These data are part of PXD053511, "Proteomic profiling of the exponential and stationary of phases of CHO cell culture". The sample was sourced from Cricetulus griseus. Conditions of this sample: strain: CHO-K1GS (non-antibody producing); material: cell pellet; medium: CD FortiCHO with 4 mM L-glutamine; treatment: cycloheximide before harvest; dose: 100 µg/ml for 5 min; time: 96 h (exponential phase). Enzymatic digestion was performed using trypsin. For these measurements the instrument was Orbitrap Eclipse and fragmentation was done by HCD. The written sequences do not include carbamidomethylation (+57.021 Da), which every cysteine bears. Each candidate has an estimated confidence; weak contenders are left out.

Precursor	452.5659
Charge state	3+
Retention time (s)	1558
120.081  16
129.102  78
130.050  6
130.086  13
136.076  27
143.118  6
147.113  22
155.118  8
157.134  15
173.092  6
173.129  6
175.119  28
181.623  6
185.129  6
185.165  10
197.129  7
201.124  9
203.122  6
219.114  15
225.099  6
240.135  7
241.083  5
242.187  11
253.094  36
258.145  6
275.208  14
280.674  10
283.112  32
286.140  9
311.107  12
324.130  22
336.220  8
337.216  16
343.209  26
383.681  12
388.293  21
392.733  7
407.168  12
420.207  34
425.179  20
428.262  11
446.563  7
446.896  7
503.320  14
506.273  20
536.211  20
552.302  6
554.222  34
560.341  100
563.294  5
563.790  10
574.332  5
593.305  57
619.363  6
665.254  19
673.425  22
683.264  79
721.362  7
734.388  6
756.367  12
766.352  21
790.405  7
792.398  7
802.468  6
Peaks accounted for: y1-H2O+ = 129.102 | y1-NH3+ = 130.086 | y1+ = 147.113 | internal AT = 173.092 | a2+ = 225.099 | internal LK = 242.187 | b2+ = 253.094 | y2+ = 275.208 | y5++ = 280.674 | internal LGD = 286.140 | b3+ = 324.130 | y6++ = 337.216 | y3+ = 388.293 | y7-H2O++ = 392.733 | b4-H2O+ = 407.168 | b4+ = 425.179 | precursor-H2O+++ = 446.563 | precursor-H2O+++ M+1 = 446.896 | y4+ = 503.320 | b5-H2O+ = 536.211 | y10++ = 552.302 | b5+ = 554.222 | y5+ = 560.341 | b6-H2O+ = 665.254 | y6+ = 673.425 | b6+ = 683.264 | y7+ = 802.468
Potential peptides:
- DHATEELGDLKK - 99%
Cleavages seen: 10 of 11 | Residues whose order the peaks leave open: D1-H2